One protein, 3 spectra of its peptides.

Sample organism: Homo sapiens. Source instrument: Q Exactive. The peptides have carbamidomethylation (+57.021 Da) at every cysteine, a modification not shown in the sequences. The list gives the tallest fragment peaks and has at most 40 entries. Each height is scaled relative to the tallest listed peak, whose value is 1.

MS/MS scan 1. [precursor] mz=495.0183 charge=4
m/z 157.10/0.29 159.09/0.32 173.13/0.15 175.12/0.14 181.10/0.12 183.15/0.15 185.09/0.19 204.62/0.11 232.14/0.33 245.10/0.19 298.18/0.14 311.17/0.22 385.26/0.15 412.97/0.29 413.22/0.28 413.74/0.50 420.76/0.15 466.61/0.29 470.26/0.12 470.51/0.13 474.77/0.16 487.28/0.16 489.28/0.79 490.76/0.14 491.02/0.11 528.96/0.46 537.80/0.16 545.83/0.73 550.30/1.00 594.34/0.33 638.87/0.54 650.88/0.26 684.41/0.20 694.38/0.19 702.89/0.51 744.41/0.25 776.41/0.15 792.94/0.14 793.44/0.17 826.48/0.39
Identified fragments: W immonium at 159.09 | y1+ at 175.12 | y3++ at 181.10 | y2+ at 232.14 | internal PM(+15.99) at 245.10 | internal SLP at 298.18 | b3-H2O+ at 311.17 | y13++++ at 412.97 | y13++++ isotope at 413.22 | y7++ at 420.76 | y8++ at 489.28 | prec-NH3++++ at 490.76 | prec-NH3++++ isotope at 491.02 | y9++ at 545.83 | y13+++ at 550.30 | y10++ at 638.87 | y6+ at 684.41 | y11-NH3++ at 694.38 | y11++ at 702.89 | y12-CH4SO++ at 744.41 | y12++ at 776.41
Best candidate: QSLPM(+15.99)QWLHRPLLEGR [firm, 99%]

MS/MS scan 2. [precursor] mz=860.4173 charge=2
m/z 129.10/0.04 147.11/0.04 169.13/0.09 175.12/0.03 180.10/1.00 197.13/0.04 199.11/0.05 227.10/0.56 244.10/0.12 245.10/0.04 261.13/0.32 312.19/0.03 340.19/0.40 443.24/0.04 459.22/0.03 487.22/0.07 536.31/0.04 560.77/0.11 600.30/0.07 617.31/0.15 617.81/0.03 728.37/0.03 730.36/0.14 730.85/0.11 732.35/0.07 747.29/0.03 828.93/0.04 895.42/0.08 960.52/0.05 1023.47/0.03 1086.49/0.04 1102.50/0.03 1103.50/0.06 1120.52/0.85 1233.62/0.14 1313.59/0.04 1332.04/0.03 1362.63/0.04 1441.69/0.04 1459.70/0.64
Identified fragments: y1-H2O+ at 129.10 | y1+ at 147.11 | b2-CH4SO+ at 197.13 | internal PE-CO at 199.11 | internal PE at 227.10 | internal M(+15.99)P at 245.10 | b2+ at 261.13 | internal PEL at 340.19 | a4+ at 459.22 | b4+ at 487.22 | b5-CH4SO+ at 536.31 | y9++ at 560.77 | b5+ at 600.30 | internal PELPQY at 728.37 | y12++ at 730.36 | y12++ isotope at 730.85 | y6+ at 732.35 | internal PQYDQD at 747.29 | y7+ at 895.42 | y8+ at 1023.47 | b9+ at 1103.50 | y9+ at 1120.52 | y10+ at 1233.62 | y12-H2O+ at 1441.69 | y12+ at 1459.70
Best candidate: LM(+15.99)PELPQYDQDNLK [firm, 99%]

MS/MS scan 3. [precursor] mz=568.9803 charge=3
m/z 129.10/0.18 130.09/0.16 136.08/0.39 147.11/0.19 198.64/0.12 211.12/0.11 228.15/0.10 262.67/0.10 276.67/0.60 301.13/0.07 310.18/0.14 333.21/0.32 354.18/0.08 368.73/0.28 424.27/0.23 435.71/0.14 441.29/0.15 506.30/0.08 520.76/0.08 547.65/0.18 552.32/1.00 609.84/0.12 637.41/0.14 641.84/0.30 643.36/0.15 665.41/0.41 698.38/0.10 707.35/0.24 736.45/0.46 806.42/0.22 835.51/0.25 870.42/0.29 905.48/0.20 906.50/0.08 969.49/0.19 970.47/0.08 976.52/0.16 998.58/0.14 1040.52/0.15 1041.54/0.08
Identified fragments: y1-H2O+ at 129.10 | y1-NH3+ at 130.09 | Y immonium at 136.08 | y1+ at 147.11 | b2-NH3+ at 211.12 | b2+ at 228.15 | b5++ at 276.67 | internal YH at 301.13 | y2+ at 310.18 | b6++ at 333.21 | y5++ at 354.18 | b7++ at 368.73 | b4+ at 424.27 | y6++ at 435.71 | y4-CH4SO+ at 506.30 | y8++ at 520.76 | prec-CH4SO+++ at 547.65 | b5+ at 552.32 | a6+ at 637.41 | b11++ at 641.84 | y5-CH4SO+ at 643.36 | b6+ at 665.41 | b12++ at 698.38 | y5+ at 707.35 | b7+ at 736.45 | y6-CH4SO+ at 806.42 | b8+ at 835.51 | y6+ at 870.42 | y7-CH4SO+ at 905.48 | y7-CH4SO+ isotope at 906.50 | y7+ at 969.49 | y8-CH4SO+ at 976.52 | b9+ at 998.58 | y8+ at 1040.52
Best candidate: ARPVQIAVYHM(+15.99)LYK [firm, 99%]

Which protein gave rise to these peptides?
E3 ubiquitin-protein ligase listerin (LTN1, O94822).